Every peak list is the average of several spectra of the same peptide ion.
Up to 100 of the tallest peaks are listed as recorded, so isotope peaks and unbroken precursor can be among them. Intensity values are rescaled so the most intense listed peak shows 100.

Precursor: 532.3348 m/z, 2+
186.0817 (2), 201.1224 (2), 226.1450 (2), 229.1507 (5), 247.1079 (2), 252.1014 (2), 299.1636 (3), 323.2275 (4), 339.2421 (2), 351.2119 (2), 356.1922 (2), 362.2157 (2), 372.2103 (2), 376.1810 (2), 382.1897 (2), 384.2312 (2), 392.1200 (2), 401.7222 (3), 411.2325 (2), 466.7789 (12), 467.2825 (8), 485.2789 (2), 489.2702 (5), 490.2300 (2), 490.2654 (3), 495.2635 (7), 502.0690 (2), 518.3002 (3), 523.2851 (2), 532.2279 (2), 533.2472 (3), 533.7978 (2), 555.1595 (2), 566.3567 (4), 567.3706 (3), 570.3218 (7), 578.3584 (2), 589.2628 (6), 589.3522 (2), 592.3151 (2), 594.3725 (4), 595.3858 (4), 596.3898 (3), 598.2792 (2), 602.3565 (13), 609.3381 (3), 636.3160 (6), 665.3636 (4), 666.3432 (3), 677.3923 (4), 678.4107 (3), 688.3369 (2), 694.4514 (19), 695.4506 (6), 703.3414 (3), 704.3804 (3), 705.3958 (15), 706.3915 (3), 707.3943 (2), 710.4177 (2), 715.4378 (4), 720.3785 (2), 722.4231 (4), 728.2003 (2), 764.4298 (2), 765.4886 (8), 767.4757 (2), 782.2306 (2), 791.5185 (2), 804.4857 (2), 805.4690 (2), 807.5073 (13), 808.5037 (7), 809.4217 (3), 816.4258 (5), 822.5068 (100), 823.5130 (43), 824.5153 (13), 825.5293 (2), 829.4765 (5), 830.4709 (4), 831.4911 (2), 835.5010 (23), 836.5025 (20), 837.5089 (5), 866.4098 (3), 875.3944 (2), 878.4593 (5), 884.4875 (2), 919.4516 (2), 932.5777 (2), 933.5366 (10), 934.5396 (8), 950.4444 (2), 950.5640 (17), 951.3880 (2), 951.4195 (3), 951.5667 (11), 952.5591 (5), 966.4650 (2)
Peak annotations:
* 229.1507 = y2 +PL
* 595.3858 = y5 +RPI
* 694.4514 = y6 +V
* 765.4886 = y7 +A
* 822.5068 = y8 +G
* 950.5640 = y9 +Q
* 299.1636 = b3 +IQG
* 722.4231 = b7
* 835.5010 = b8 +I
* 466.7789 = b9²⁺ +P
* 578.3584 = y5-NH3
* 805.4690 = y8-NH3
* 933.5366 = y9-NH3
* 705.3958 = b7-NH3
* 807.5073 = a8
* 186.0817 = int. QG
* 356.1922 = int. QGAV
* 384.2312 = int. GAVR
* 467.2825 = b9²⁺ iso1
* 596.3898 = y5 iso1
* 695.4506 = y6 iso1
* 706.3915 = b7-NH3 iso1
* 707.3943 = b7-NH3 iso2
* 808.5037 = a8 iso1
* 823.5130 = y8 iso1
* 824.5153 = y8 iso2
* 825.5293 = y8 iso3
* 836.5025 = b8 iso1
* 837.5089 = b8 iso2
* 934.5396 = y9-NH3 iso1
* 951.5667 = y9 iso1
* 952.5591 = y9 iso2
Best hit: IQGAVRPIPL
Probability correct: 0.99
Modifications: none
Molecular formula: C49H86N14O12

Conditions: Sample: Zea mays. Fragmented by CID.